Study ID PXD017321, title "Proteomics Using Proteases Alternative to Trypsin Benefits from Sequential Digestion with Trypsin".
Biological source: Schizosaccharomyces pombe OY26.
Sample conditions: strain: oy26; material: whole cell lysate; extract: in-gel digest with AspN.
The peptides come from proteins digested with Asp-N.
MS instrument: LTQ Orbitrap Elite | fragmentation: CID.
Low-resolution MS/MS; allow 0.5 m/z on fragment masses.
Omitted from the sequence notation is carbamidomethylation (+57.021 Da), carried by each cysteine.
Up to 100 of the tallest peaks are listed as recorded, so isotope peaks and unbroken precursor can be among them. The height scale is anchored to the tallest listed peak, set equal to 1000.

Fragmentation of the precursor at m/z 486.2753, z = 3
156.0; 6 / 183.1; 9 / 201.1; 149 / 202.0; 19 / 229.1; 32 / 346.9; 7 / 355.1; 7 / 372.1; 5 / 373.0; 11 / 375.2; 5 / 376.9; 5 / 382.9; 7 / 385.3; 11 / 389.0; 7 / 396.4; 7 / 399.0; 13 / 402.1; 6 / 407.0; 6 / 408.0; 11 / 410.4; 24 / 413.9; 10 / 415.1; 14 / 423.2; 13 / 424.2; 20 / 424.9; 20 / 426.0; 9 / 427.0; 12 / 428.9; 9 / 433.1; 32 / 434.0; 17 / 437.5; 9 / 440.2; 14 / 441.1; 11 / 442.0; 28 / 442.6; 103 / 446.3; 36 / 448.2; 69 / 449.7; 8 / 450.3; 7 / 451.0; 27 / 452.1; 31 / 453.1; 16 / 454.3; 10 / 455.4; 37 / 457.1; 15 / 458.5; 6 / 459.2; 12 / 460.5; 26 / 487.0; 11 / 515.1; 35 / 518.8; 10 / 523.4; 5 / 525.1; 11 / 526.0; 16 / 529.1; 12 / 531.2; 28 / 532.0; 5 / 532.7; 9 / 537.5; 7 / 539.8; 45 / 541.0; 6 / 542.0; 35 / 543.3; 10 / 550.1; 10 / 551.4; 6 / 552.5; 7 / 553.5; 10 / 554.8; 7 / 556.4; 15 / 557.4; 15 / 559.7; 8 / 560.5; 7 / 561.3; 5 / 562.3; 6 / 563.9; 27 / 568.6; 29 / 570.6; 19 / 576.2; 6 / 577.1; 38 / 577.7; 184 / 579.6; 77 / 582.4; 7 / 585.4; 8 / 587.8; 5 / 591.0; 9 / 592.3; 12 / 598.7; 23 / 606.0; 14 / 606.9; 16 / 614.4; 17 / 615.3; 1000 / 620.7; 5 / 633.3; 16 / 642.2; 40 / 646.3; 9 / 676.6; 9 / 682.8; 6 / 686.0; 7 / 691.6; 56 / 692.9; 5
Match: DIAESKRKPGLSVG
Estimated confidence: 0.99
Modified residues: none
Formula: C62H109N19O21
Calculated mass: 1455.8045 Da
Precursor error: -0.3 ppm
Intensity explained: 46%
Source protein: Multifunctional tryptophan biosynthesis protein (trp1, Q92370)
Location: 268-281
Taxon: Schizosaccharomyces pombe
Neutral mass: 1455.804 Da
Ion assignments: a2 at 201.1, b2 at 229.1, b10²⁺ at 542.0, y11²⁺ at 579.6, y12²⁺ at 615.3, b13²⁺ at 691.6